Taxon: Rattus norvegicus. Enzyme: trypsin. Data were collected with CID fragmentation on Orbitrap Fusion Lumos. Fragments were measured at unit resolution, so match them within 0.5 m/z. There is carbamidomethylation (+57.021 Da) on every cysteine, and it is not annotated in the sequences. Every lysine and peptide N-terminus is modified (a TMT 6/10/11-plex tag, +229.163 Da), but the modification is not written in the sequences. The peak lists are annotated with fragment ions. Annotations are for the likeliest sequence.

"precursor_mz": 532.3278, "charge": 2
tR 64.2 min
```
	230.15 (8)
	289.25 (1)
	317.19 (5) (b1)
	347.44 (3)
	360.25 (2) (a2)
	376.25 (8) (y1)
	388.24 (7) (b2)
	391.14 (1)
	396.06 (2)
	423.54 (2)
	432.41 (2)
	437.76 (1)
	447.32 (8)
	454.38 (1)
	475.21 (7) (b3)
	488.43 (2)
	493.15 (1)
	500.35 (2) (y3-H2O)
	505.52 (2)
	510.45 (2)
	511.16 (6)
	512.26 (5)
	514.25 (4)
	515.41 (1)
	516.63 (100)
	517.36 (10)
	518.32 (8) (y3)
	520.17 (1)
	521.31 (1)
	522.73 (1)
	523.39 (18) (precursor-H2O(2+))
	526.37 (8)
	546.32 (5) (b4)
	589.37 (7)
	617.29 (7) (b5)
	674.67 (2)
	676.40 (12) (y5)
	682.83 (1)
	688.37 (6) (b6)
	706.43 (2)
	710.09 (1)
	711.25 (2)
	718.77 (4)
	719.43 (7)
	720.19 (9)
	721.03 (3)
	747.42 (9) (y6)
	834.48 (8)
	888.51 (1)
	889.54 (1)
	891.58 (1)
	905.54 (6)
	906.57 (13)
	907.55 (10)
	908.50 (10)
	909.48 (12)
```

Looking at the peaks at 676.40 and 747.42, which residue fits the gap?
The gap amounts to 71.02; the matching residue is alanine (A) at residue mass 71.04.

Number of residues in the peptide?
7 residues.

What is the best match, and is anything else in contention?
1. SASAAAK	secure, 99%

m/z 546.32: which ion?
You are looking at b4 at m/z 546.32, which corresponds to the first 4 residues (SASA), charge 1+.

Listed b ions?
b1, b2, b3, b4, b5 and b6.

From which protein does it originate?
Hydroxyacyl-coenzyme A dehydrogenase, mitochondrial (Hadh, Q9WVK7), residues 17 to 23.